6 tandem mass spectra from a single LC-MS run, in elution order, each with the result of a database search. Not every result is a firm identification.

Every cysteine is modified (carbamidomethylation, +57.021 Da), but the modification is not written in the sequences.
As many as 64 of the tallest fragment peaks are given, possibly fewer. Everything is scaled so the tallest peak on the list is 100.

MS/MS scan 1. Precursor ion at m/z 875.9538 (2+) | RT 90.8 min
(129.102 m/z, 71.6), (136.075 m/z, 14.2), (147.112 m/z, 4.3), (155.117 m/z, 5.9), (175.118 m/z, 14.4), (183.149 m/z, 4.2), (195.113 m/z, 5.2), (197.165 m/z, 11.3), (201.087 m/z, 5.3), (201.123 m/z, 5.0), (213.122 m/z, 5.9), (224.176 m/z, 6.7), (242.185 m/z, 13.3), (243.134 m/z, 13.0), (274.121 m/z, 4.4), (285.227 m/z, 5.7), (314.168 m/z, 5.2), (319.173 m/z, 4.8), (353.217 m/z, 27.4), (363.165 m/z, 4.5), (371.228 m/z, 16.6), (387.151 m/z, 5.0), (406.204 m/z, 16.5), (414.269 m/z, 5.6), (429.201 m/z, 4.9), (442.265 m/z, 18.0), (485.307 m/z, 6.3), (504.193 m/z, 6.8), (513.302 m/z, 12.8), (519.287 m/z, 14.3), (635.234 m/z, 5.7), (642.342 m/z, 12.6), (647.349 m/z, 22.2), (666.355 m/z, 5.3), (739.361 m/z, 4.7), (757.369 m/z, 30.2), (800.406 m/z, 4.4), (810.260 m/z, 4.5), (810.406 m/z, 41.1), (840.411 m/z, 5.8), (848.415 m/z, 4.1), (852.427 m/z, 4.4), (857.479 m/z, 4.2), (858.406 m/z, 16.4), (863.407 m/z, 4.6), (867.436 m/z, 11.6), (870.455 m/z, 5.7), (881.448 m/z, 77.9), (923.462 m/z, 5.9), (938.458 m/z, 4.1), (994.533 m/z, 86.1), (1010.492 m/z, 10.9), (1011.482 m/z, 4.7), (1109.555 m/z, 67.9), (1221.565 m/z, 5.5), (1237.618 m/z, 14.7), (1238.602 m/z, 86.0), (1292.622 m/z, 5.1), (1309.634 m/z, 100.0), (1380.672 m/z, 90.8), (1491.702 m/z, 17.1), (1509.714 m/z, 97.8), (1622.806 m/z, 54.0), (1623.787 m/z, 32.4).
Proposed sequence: KLEAAEDIAYQLSGSR (99%)
Fragment ions: 136.075 (imm(Y)) | 175.118 (y1) | 201.087 (EA internal) | 201.123 (LS internal) | 224.176 (b2-H2O) | 242.185 (b2) | 243.134 (LE internal) | 314.168 (LEA internal) | 319.173 (y3) | 353.217 (b3-H2O) | 363.165 (AYQ internal) | 371.228 (b3) | 387.151 (AAED internal) | 406.204 (y4) | 414.269 (a4) | 442.265 (b4) | 485.307 (a5) | 513.302 (b5) | 519.287 (y5) | 642.342 (b6) | 647.349 (y6) | 739.361 (b7-H2O) | 757.369 (b7) | 810.406 (y7) | 867.436 (p-NH3^2+) | 870.455 (b8) | 881.448 (y8) | 994.533 (y9) | 1109.555 (y10) | 1221.565 (y11-NH3) | 1238.602 (y11) | 1292.622 (y12-NH3) | 1309.634 (y12) | 1380.672 (y13) | 1491.702 (y14-H2O) | 1509.714 (y14) | 1622.806 (y15)

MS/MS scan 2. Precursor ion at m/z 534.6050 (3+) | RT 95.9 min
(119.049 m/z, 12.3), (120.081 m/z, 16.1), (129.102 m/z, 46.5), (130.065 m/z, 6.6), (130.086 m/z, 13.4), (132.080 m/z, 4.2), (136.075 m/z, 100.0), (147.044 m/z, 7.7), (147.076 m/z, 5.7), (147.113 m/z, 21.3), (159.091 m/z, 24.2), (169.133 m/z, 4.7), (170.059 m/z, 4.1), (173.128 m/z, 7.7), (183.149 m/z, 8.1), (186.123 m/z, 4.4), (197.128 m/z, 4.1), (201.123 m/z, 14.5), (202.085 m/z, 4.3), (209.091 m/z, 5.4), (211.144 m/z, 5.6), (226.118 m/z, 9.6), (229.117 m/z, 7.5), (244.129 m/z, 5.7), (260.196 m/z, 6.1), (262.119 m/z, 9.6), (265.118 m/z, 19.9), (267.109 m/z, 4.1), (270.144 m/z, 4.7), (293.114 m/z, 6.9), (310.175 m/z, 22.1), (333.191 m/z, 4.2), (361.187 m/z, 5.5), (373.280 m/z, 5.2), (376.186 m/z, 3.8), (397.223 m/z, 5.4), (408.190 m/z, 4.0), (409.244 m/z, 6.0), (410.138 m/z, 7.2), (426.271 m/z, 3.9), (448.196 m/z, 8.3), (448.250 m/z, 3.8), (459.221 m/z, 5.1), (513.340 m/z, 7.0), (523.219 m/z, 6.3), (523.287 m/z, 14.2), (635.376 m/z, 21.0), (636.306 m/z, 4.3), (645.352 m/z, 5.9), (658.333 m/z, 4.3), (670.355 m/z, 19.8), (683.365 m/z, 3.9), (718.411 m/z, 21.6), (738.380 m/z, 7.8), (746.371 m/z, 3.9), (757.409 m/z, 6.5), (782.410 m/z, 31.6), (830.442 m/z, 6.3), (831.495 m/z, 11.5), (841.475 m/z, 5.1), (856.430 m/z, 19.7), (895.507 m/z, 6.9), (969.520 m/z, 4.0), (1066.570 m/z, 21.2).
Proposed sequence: YEDKPIWFNVYK (99%)
Fragment ions: 120.081 (imm(F)) | 129.102 (y1-H2O) | 130.086 (y1-NH3) | 136.075 (imm(Y)) | 147.076 (y2-NH3^2+) | 147.113 (y1) | 159.091 (imm(W)) | 183.149 (PI-CO internal) | 211.144 (PI internal) | 244.129 (DK internal) | 262.119 (FN internal) | 265.118 (a2) | 293.114 (b2) | 310.175 (y2) | 361.187 (FNV internal) | 397.223 (PIW internal) | 409.244 (y3) | 448.196 (WFN internal) | 523.287 (y4) | 658.333 (PIWFN internal) | 670.355 (y5) | 746.371 (b6) | 856.430 (y6) | 969.520 (y7) | 1066.570 (y8)

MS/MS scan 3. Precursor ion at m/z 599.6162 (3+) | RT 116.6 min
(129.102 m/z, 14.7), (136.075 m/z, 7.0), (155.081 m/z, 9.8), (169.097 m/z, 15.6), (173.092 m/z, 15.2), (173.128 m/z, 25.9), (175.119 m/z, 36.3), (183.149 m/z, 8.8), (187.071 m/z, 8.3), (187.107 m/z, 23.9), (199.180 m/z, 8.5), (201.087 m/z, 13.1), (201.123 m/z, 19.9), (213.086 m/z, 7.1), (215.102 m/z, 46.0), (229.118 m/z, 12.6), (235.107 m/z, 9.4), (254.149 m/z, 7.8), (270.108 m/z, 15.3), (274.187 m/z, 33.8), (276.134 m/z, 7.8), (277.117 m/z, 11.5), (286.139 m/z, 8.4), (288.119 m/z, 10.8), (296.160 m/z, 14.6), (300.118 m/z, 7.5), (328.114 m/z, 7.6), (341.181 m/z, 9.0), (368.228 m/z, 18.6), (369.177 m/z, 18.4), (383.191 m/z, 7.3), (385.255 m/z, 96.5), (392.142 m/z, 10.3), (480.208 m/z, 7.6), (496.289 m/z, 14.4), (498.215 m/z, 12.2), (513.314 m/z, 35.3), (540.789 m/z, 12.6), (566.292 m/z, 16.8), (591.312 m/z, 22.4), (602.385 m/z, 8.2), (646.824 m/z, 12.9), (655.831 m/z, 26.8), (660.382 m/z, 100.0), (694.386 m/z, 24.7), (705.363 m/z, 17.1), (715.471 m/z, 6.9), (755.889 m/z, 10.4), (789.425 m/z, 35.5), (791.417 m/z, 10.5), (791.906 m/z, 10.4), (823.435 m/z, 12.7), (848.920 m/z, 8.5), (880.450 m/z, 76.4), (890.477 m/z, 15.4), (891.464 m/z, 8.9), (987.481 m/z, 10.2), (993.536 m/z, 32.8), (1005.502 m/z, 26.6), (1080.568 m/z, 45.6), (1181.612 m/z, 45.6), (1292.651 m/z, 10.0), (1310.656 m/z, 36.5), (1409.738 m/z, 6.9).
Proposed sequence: EALSDFEDTEFQPLR (99%)
Fragment ions: 173.092 (a2) | 175.119 (y1) | 201.087 (b2) | 296.160 (b3-H2O) | 368.228 (y3-NH3) | 383.191 (b4-H2O) | 385.255 (y3) | 392.142 (DFE internal) | 496.289 (y4-NH3) | 498.215 (b5-H2O) | 513.314 (y4) | 660.382 (y5) | 789.425 (y6) | 890.477 (y7) | 987.481 (y8-H2O) | 1005.502 (y8)
Probably co-isolated: VDATVETSLGEKYEVR (3+, m/z 599.31): 215.102 (b2) | 274.187 (y2) | 286.139 (b3) | 566.292 (y4) | 694.386 (y5) | 823.435 (y6) | 880.450 (y7) | 993.536 (y8) | 1080.568 (y9) | 1181.612 (y10) | 1310.656 (y11)

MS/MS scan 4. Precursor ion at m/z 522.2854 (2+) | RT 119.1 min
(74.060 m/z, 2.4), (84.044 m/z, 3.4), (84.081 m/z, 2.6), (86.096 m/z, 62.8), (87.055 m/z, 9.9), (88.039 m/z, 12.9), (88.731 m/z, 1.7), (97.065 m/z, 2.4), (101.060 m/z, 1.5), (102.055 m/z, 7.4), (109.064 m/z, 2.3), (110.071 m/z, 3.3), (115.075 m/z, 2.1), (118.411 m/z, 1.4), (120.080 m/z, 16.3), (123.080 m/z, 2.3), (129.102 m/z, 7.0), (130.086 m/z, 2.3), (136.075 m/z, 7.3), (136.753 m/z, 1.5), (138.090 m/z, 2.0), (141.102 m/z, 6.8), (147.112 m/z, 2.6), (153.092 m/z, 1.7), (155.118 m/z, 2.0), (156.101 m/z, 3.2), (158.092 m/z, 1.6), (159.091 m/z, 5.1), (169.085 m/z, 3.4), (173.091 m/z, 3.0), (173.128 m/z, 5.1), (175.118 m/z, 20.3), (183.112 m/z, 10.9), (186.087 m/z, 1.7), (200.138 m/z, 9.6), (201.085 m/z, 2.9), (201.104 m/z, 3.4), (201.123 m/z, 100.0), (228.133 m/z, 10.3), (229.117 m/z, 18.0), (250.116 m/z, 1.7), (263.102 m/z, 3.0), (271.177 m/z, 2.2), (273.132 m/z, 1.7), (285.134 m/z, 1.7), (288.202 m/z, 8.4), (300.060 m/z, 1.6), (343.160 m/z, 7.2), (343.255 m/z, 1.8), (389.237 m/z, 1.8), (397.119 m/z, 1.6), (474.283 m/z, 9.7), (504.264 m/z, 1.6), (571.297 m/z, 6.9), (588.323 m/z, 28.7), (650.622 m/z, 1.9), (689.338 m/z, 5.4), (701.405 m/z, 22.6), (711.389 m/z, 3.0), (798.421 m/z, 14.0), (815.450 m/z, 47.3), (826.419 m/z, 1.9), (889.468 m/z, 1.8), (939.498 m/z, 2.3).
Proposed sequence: DLNLNWLR (80%) / DLNINWLR (15%)
Fragment ions for the first candidate: 86.096 (imm(L/I)) | 87.055 (imm(N)) | 88.039 (a1) | 158.092 (y1-NH3) | 159.091 (imm(W)) | 175.118 (y1) | 200.138 (LN-CO internal) | 201.123 (a2) | 228.133 (LN internal) | 229.117 (b2) | 271.177 (y2-NH3) | 288.202 (y2) | 343.160 (b3) | 474.283 (y3) | 571.297 (y4-NH3) | 588.323 (y4) | 701.405 (y5) | 798.421 (y6-NH3) | 815.450 (y6)

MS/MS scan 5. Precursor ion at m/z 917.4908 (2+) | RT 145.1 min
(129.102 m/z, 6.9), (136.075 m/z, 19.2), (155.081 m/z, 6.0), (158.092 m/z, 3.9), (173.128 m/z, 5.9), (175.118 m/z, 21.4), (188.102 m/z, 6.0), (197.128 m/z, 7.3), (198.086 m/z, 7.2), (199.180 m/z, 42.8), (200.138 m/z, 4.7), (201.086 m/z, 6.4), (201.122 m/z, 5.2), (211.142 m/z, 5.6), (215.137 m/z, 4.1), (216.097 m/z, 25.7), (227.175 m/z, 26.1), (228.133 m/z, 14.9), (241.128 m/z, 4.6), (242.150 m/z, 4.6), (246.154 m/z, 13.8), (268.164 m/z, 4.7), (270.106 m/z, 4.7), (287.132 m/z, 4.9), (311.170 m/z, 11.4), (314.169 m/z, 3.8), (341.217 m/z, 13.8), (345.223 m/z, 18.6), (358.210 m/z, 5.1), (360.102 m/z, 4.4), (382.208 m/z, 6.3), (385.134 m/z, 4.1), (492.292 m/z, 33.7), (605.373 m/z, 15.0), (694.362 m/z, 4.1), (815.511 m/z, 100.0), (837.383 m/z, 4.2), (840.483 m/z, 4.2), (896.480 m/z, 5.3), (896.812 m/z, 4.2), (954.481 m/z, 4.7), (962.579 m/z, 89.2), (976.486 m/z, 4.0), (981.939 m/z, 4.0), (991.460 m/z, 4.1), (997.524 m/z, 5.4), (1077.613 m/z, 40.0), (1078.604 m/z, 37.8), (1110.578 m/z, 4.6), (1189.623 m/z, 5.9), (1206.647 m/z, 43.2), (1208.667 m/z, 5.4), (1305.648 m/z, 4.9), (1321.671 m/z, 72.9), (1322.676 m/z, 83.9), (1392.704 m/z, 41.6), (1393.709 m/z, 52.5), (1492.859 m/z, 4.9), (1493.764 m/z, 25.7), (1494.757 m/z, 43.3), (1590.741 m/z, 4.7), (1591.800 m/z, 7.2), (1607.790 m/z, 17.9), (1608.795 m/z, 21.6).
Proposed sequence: LLNTADEDFPLLFVAR (99%)
Fragment ions: 158.092 (y1-NH3) | 175.118 (y1) | 188.102 (NT-CO internal) | 198.086 (NT-H2O internal) | 199.180 (a2) | 200.138 (LN-CO internal) | 211.142 (PL internal) | 216.097 (NT internal) | 227.175 (b2) | 228.133 (LN internal) | 246.154 (y2) | 287.132 (NTA internal) | 341.217 (b3) | 345.223 (y3) | 358.210 (FPL internal) | 360.102 (DED internal) | 492.292 (y4) | 605.373 (y5) | 815.511 (y7) | 962.579 (y8) | 1077.613 (y9) | 1189.623 (y10-NH3) | 1206.647 (y10) | 1321.671 (y11) | 1322.676 (y11 13C) | 1392.704 (y12) | 1393.709 (y12 13C) | 1493.764 (y13) | 1494.757 (y13 13C) | 1607.790 (y14) | 1608.795 (y14 13C)

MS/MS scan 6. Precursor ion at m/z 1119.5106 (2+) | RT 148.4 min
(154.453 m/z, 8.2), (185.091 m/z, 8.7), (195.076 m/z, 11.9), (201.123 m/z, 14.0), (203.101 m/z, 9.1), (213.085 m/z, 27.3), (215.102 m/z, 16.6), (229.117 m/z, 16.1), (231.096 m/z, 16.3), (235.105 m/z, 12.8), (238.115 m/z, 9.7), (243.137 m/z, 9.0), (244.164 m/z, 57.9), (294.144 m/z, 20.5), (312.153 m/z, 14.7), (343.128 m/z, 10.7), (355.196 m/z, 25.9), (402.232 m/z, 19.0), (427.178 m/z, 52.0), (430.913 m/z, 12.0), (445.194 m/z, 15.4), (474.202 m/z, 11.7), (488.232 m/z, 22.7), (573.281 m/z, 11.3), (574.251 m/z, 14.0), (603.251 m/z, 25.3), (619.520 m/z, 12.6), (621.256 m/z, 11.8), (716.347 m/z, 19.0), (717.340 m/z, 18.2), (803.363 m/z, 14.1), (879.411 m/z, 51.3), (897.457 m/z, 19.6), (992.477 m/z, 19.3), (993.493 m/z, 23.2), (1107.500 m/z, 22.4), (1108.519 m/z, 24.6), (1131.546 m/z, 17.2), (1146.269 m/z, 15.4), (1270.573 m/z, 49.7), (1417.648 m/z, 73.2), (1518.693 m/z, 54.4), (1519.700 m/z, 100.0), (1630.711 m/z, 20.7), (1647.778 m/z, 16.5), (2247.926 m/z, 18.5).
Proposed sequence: ETVDFQTFYDLYLDDEPK (99%)
Fragment ions: 201.123 (TV internal) | 203.101 (a2) | 213.085 (b2-H2O) | 215.102 (VD internal) | 229.117 (DL internal) | 231.096 (b2) | 244.164 (y2) | 312.153 (b3-H2O) | 355.196 (y3-H2O) | 427.178 (b4-H2O) | 445.194 (b4) | 488.232 (y4) | 574.251 (b5-H2O) | 603.251 (y5) | 716.347 (y6) | 803.363 (b7-H2O) | 879.411 (y7) | 992.477 (y8) | 1107.500 (y9) | 1270.573 (y10) | 1417.648 (y11) | 1518.693 (y12) | 1519.700 (y12 13C)

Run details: The sample material stems from Mytilus edulis. Sample details: material: digestive gland mitochondria; extract: phosphoprotein enrichment; treatment: hypoxia-reoxygenation (10 min anoxia, 15 min reoxygenation). The proteins were cleaved with trypsin. Instrument = Q Exactive.